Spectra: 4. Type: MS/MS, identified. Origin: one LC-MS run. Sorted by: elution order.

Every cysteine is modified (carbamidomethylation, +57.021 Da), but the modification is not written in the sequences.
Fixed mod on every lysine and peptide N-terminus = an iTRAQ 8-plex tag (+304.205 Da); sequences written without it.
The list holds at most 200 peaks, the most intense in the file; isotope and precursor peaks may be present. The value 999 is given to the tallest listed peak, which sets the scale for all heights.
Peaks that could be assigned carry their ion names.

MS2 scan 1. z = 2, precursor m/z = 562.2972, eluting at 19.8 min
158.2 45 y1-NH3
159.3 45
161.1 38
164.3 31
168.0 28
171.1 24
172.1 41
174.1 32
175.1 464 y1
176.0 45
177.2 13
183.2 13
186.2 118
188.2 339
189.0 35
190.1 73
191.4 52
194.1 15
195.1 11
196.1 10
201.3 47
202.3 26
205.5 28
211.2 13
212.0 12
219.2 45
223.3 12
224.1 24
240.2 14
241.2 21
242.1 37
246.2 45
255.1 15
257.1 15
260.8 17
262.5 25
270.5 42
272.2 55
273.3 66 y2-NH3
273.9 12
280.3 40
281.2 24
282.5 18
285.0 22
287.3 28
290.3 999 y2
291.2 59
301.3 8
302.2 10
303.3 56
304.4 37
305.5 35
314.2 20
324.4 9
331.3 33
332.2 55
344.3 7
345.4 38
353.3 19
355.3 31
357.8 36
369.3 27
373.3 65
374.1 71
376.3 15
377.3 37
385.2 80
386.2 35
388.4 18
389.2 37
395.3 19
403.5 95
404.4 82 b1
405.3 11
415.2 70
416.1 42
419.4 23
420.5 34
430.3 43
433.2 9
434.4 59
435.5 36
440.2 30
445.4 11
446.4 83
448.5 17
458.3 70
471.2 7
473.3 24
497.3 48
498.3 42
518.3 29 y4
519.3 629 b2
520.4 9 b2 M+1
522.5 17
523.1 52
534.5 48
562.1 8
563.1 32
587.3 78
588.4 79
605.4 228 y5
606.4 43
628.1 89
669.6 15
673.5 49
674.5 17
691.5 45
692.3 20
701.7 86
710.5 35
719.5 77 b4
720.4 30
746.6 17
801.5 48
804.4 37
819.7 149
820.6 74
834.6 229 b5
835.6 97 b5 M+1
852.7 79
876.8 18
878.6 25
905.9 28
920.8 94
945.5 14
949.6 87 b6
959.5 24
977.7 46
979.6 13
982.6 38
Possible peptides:
1) VDSIDDR, 99%
Precursor error: -2.2 ppm
Cleavages seen: 6 of 6
Protein: Spectrin beta chain (Sptbn1, A6JQC5)

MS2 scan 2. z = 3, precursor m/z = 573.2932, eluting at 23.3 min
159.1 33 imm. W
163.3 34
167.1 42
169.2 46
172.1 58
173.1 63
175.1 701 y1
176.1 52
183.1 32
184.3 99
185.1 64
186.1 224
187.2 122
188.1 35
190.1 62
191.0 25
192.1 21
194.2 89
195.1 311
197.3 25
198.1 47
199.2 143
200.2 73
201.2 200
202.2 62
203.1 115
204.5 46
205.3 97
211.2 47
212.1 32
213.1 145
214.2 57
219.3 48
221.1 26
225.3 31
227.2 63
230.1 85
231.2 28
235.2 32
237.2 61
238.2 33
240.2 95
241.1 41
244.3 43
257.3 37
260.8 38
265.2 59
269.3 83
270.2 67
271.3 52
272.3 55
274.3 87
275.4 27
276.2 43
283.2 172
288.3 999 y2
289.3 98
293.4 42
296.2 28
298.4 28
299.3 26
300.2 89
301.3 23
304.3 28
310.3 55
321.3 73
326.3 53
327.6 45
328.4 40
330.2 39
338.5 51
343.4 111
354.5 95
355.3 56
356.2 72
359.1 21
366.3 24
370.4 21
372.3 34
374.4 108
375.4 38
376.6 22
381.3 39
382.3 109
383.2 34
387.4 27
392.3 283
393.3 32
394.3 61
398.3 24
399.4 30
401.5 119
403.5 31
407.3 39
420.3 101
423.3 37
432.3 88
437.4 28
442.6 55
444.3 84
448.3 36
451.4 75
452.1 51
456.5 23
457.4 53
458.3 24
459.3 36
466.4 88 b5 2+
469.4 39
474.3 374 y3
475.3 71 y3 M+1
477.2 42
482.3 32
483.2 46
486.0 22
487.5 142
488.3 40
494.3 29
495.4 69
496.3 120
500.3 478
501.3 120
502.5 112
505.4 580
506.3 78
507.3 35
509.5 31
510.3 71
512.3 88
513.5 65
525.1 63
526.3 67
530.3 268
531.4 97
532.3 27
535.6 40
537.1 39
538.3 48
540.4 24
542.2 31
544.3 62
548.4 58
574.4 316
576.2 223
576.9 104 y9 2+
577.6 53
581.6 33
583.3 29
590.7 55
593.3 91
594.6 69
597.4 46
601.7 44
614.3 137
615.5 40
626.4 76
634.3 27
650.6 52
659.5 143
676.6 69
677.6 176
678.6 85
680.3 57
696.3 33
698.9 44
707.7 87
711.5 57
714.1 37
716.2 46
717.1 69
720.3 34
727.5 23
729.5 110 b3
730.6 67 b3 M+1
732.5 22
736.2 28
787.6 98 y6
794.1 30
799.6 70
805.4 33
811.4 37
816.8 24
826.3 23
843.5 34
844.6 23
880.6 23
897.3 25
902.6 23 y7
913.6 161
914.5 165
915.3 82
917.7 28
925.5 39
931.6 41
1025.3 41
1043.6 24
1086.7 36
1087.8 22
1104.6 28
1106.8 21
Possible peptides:
1) M(ox)NYSDAIEWLR, 85%
Precursor error: +7.5 ppm
Cleavages seen: 7 of 10

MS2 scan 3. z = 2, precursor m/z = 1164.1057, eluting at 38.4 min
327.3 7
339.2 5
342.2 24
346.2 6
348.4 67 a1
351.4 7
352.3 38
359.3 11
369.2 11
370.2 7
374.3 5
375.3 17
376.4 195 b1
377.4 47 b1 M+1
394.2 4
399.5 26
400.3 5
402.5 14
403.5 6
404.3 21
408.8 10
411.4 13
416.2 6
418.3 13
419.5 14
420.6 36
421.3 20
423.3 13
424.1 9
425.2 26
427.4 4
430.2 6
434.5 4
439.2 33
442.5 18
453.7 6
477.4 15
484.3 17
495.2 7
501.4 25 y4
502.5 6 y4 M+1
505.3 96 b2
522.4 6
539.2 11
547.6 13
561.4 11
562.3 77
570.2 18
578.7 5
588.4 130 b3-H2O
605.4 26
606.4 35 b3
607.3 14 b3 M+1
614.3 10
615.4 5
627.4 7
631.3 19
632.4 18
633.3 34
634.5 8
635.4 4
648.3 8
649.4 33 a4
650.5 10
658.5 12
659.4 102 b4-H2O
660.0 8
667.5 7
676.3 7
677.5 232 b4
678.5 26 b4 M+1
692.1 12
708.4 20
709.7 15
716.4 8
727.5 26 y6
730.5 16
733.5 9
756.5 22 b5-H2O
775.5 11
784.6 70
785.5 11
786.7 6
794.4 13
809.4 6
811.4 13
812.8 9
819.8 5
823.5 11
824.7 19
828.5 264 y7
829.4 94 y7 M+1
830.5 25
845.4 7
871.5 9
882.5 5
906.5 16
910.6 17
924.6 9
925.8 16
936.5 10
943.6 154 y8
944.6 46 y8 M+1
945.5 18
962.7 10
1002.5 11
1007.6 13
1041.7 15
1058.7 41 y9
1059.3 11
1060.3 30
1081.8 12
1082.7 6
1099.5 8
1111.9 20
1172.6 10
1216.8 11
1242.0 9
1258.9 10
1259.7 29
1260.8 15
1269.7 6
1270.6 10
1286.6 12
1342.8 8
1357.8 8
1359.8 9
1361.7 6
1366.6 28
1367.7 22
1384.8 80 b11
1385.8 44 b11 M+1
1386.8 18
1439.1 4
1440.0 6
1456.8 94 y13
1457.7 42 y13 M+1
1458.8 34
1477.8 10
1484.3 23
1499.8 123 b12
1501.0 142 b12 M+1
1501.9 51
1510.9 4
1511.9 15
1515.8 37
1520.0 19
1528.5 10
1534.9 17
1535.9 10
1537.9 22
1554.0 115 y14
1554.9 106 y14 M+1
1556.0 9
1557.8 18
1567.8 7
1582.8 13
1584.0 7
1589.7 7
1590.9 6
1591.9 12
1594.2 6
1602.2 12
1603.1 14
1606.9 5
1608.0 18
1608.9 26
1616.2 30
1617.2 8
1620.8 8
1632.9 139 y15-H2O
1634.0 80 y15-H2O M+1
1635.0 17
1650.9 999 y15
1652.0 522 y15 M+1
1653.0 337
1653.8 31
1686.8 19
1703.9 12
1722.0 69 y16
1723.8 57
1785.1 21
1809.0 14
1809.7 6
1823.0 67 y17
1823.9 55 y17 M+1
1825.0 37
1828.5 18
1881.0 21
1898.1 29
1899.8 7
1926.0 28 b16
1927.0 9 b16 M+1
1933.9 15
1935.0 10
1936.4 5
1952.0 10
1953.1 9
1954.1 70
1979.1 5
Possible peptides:
1) AETAPPPTSIDDTPEVLNR, 99%
Precursor error: +0.4 ppm
Cleavages seen: 12 of 18
Protein: Phosphatidate cytidylyltransferase 2 (Cds2, Q91XU8)

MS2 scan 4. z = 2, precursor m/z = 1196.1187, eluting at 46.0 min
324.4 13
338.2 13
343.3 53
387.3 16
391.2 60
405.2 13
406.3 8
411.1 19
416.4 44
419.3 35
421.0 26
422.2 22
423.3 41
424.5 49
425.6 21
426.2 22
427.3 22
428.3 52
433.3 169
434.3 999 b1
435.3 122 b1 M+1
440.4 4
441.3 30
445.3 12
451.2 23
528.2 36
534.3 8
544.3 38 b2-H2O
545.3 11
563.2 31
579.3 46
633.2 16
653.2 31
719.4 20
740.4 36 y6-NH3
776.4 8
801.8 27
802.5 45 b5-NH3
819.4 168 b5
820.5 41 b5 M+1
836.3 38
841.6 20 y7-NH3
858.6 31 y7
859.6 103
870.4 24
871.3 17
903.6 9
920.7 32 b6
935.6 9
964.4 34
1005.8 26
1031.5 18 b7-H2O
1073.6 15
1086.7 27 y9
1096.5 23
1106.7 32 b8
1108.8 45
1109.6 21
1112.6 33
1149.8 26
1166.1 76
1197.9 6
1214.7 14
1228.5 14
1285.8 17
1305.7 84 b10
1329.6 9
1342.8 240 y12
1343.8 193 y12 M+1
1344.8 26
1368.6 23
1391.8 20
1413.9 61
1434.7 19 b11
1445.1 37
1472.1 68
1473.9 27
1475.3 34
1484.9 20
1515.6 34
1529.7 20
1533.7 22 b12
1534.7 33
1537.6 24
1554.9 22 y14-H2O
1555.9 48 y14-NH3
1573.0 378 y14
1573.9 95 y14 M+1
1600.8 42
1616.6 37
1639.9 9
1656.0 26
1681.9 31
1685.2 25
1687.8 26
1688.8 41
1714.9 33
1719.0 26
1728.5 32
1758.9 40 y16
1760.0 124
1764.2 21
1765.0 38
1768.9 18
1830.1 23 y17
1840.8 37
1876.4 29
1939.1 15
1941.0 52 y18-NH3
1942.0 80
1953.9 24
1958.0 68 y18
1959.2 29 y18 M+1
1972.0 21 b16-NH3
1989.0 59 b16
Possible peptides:
1) EQAADTEGAQEVTQLLVER, 99%
Precursor error: -0.1 ppm
Cleavages seen: 11 of 18
Protein: AP-3 complex subunit delta-1 (Ap3d1, F7F0K5)

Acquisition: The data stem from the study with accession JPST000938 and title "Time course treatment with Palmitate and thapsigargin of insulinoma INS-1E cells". The biological source of the sample is Rattus rattus. Recorded for this sample: material: INS-1E insulinoma cells; strain: INS-1E. Protease used: trypsin. Run on LTQ Orbitrap Velos, fragmented with CID. Fragment masses are of low resolution, good to about 0.5 m/z.